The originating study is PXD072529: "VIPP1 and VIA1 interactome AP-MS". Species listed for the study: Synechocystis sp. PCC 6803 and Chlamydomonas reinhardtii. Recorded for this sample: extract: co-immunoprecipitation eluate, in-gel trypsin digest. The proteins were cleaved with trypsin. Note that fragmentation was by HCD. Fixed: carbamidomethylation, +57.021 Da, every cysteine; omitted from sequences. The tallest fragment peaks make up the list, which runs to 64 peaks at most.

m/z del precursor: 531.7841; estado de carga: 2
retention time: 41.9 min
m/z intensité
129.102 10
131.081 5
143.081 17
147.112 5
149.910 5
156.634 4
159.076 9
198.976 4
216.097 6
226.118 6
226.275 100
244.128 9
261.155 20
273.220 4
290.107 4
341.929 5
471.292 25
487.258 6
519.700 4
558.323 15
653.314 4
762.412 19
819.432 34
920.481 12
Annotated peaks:
147.112,y1
261.155,y2
471.292,y4
558.323,y5
762.412,y7
819.432,y8
920.481,y9
143.081,b2
244.128,b3
129.102,y1-H2O
487.258,y10-H2O(2+)
226.118,b3-H2O
131.081,internal-TG-CO
159.076,internal-TG
216.097,internal-TGG
Matches:
1. AATGGFSPINK (confidence 99%)
Precursor mass error: +2.9 ppm
Intensity explained: 59%
Bonds covered: 7 of 10
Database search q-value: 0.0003
Precursor neutral mass: 1061.554 Da